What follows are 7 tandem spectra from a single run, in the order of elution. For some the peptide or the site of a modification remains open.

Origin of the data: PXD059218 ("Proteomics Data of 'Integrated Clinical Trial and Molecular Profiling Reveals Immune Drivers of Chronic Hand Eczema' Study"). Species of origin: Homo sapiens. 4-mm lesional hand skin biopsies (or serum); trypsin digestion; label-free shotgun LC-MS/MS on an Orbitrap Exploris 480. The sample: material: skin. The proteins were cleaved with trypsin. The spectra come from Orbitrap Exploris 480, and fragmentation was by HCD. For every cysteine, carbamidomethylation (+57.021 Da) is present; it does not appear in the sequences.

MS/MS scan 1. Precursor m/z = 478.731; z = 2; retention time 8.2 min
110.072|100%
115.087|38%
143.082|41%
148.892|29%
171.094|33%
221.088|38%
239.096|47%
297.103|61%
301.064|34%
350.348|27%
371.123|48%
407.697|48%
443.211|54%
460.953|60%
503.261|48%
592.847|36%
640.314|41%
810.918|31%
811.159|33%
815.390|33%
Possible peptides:
1. AASSHEQAR: almost certain, 99%
Intensity explained: 42%; Backbone bonds with an ion: 4 of 8; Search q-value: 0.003; Termini: one end was not made by the enzyme
Interpreted peaks: 110.072: immonium H | 443.211: y8++ | 503.261: y4 | 407.697: y7++ | 143.082: b2 | 640.314: y5 | 115.087: a2

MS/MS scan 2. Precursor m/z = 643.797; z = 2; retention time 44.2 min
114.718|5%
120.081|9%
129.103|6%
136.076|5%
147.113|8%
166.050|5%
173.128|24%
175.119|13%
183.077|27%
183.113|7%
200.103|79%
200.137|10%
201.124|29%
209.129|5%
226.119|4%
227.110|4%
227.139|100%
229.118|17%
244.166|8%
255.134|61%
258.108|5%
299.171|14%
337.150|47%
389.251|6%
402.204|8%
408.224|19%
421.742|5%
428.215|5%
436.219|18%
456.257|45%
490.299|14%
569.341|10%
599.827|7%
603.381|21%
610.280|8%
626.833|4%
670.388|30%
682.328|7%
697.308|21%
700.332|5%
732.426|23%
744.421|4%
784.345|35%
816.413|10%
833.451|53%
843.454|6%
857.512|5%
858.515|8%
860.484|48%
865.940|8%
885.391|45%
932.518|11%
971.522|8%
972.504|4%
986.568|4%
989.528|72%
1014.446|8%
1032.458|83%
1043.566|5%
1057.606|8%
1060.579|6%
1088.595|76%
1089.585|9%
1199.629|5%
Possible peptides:
1. [Delta:H(2)C(2)]-EVFTSSSSSSSR: highly likely, 85%
Intensity explained: 32%; Backbone bonds with an ion: 7 of 11; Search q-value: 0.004
Interpreted peaks: 227.139: a2 | 1032.458: y10 | 255.134: b2 | 885.391: y9 | 784.345: y8 | 697.308: y7 | 436.219: y4 | 175.119: y1 | 120.081: immonium F | 402.204: b3 | 610.280: y6 | 1014.446: y10-H2O

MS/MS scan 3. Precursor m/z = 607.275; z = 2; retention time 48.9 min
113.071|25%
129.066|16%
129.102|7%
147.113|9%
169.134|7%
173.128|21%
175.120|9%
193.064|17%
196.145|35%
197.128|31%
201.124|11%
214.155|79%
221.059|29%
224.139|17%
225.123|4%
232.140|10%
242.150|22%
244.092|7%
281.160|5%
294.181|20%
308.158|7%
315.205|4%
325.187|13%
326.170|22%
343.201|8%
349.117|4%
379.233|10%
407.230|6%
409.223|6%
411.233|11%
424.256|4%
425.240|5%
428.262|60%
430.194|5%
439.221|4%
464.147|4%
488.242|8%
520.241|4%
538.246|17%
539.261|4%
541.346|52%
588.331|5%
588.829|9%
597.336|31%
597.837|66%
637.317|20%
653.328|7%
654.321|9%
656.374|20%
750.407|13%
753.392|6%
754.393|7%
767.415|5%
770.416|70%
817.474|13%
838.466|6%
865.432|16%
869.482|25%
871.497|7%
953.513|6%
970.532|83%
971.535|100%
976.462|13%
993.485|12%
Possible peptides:
1. GM[Dioxidation]QDLVEDFK: highly likely, 85%
Intensity explained: 16%; Backbone bonds with an ion: 7 of 9; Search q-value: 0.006
Interpreted peaks: 221.059: b2 | 637.317: y5 | 294.181: y2 | 193.064: a2 | 538.246: y4 | 865.432: y7 | 750.407: y6 | 976.462: y8-NH3 | 993.485: y8 | 147.113: y1 | 488.242: y8-H2O++ | 129.102: y1-H2O | 520.241: y4-H2O | 349.117: b3 | 464.147: b4

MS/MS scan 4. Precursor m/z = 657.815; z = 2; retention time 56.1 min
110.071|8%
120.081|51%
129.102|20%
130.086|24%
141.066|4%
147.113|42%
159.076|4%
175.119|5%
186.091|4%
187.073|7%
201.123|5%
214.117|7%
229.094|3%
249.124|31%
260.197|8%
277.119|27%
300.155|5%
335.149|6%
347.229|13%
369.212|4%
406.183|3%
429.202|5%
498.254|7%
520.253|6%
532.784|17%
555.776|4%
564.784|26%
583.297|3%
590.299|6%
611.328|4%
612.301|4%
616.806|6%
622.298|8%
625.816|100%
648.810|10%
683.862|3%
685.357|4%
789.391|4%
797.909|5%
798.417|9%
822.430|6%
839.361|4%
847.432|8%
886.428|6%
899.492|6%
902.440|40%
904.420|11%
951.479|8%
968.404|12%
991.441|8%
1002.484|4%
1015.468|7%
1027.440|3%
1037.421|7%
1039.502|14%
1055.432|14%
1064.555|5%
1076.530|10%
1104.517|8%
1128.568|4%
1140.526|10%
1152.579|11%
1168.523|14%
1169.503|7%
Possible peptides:
1. ADLEM[Oxidation]QIESLK with a sodium ion in place of a proton (+21.982 Da); the site is not settled: highly likely, 90%
Interpreted peaks: 625.816: prec-CH4SO++ | 147.113: y1 | 564.784: y9++ | 130.086: y1-NH3 | 129.102: y1-H2O | 532.784: y9-CH4SO++ | 1168.523: b10 | 1055.432: b9 | 347.229: y3 | 968.404: b8 | 648.810: prec-H2O++ | 1140.526: a10 | 951.479: y8-CH4SO | 1104.517: b10-CH4SO | 260.197: y2 | 622.298: y10++ | 991.441: b9-CH4SO | 1015.468: y8 | 187.073: b2 | 498.254: y4 | 1037.421: b9-H2O | 886.428: y7 | 590.299: y10-CH4SO++ | 822.430: y7-CH4SO | 300.155: b3 | 1064.555: y9-CH4SO | 429.202: b4 | 1128.568: y9 | 159.076: a2 | 555.776: y9-H2O++ | 1027.440: a9

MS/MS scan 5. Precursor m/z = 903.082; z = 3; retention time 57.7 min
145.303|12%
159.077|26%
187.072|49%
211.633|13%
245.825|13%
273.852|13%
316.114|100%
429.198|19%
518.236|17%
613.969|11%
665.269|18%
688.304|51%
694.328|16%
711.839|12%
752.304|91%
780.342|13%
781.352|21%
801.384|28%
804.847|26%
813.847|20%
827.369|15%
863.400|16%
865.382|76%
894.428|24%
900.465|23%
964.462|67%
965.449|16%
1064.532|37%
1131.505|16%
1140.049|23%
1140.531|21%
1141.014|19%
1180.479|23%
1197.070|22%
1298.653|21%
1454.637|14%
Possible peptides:
1. DAELSQMQTHISDTSVVLSM[Oxidation]DNNR: highly likely, 90%
Intensity explained: 62%; Backbone bonds with an ion: 8 of 23; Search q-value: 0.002; Termini: one end was not made by the enzyme
Interpreted peaks: 316.114: b3 | 752.304: y6 | 865.382: y7 | 964.462: y8 | 688.304: y6-CH4SO | 187.072: b2 | 801.384: y7-CH4SO | 159.077: a2 | 894.428: y16-NH3++ | 813.847: b15-H2O++ | 429.198: b4 | 665.269: y5 | 518.236: y4 | 1131.505: y20-NH3++ | 863.400: b16-H2O++

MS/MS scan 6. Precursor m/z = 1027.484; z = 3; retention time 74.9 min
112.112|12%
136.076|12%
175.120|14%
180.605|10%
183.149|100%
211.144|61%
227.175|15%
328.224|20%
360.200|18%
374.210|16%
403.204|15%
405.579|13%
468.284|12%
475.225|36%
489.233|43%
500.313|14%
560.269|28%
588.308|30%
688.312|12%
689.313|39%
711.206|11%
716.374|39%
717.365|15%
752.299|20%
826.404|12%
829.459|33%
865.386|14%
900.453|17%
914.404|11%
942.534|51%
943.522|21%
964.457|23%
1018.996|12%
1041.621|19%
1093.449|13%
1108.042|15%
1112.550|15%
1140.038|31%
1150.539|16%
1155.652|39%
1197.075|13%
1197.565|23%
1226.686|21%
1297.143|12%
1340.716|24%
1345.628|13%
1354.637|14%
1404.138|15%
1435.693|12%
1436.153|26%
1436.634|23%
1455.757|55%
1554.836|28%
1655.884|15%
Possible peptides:
1. [Delta:H(2)C(2)]-ALYDAELSQMQTHISDTSVVLSM[Oxidation]DNNR: about even, 40%
Interpreted peaks: 183.149: a2 | 211.144: b2 | 489.233: b4 | 689.313: b6 | 1140.038: y20++ | 560.269: b5 | 964.457: y8 | 1436.634: y13-NH3 | 752.299: y6 | 900.453: y8-CH4SO | 1150.539: y10 | 374.210: b3 | 403.204: y3 | 175.120: y1 | 865.386: y7 | 1345.628: y24-NH3++ | 136.076: immonium Y

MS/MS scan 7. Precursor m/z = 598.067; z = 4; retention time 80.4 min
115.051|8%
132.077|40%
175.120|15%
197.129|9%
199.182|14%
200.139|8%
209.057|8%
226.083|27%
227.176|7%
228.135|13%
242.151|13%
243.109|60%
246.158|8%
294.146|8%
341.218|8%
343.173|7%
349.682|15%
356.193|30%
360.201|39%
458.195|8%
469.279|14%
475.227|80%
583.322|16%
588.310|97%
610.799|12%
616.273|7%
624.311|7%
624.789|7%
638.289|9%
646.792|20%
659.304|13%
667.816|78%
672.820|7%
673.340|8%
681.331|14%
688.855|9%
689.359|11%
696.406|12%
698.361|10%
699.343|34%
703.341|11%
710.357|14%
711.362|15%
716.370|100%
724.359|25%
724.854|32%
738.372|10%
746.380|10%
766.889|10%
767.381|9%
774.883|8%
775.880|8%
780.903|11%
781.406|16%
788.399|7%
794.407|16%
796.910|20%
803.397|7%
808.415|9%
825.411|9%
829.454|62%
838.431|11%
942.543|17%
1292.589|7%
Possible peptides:
1. NQILNLTTDNANILLQIDNAR and a sodium ion in place of a proton (+21.982 Da), position not fixed by the fragments: highly likely, 90%
Interpreted peaks: 716.370: y6 | 588.310: y5 | 475.227: y4 | 829.454: y7 | 243.109: b2 | 360.201: y3 | 699.343: y6-NH3 | 356.193: b3 | 226.083: b2-NH3 | 796.910: y14++ | 942.543: y8 | 583.322: b5 | 349.682: y6-H2O++ | 175.120: y1 | 199.182: internal IL-CO | 469.279: b4 | 228.135: internal LN | 242.151: internal QI | 696.406: b6 | 838.431: y15-H2O++ | 698.361: y6-H2O | 746.380: y13++ | 200.139: internal LN-CO | 246.158: y2 | 458.195: y4-NH3 | 341.218: internal ILN | 227.176: internal IL | 788.399: y14-NH3++ | 343.173: y3-NH3